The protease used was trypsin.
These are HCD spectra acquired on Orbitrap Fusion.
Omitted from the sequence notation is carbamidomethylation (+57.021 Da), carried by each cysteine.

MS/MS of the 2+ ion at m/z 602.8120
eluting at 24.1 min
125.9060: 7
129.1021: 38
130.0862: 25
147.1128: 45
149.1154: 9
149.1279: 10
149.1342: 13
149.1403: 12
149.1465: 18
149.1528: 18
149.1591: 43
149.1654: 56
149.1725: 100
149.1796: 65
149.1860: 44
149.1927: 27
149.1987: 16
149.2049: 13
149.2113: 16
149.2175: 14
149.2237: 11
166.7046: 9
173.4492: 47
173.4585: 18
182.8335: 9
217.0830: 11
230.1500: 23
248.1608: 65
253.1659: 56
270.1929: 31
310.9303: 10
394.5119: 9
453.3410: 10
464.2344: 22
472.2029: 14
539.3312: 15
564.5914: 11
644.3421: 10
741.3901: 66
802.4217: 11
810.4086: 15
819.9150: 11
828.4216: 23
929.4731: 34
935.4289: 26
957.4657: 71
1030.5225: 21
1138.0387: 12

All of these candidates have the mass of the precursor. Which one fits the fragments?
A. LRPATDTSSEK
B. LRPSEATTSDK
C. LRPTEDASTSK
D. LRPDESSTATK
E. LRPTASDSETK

E, peptide LRPTASDSETK.

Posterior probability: 99%
Marked peaks: y1 (147.1128); y2 (248.1608); y4 (464.2344); y9 (935.4289); b2 (270.1929); b5 (539.3312); b7 (741.3901); b8 (828.4216); b9 (957.4657); y1-H2O (129.1021); y1-NH3 (130.0862); y2-H2O (230.1500); b2-NH3 (253.1659); b8-H2O (810.4086); a9 (929.4731); PTASD internal (472.2029)